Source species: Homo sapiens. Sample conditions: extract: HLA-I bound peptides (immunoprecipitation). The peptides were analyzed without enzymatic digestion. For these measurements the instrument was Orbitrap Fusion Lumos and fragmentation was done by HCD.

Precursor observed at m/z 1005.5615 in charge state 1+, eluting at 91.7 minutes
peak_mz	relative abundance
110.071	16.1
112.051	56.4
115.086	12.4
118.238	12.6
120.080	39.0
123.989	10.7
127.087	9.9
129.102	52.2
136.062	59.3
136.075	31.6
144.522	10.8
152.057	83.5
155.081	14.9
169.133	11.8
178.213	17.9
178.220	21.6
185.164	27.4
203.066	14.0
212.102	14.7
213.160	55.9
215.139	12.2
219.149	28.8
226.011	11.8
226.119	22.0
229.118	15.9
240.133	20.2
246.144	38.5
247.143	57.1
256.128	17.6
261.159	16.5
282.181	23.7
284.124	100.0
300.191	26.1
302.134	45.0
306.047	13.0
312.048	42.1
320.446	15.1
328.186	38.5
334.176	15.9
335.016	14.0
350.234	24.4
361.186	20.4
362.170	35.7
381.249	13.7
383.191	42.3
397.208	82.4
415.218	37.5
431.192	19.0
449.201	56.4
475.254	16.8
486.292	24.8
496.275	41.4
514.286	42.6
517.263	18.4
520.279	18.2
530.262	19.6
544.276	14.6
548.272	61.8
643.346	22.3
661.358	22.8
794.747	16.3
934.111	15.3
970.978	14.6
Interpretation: IVDSVFVNL
Match confidence: near certain
Mods: none
Theoretical neutral mass: 1004.5542 Da
Explained intensity: 41%
Cleavages seen: 6 of 8
Protein match: Intermembrane lipid transfer protein VPS13B (VPS13B, Q7Z7G8)
Position in protein: 2593-2601
Organism: Homo sapiens
Precursor neutral mass: 1004.554 Da
Fragment assignments:
ion	m/z
internal VDS-H2O	284.12
b4-H2O	397.21
internal DSVF	449.20
b2	213.16
internal VDS	302.13
b5	514.29
b5-H2O	496.28
imm(F)	120.08
y2	246.14
b3	328.19
b4	415.22
a2	185.16
a3	300.19
a5	486.29
b6	661.36
b6-H2O	643.35
internal FVN	361.19
y4-NH3	475.25
internal SVF	334.18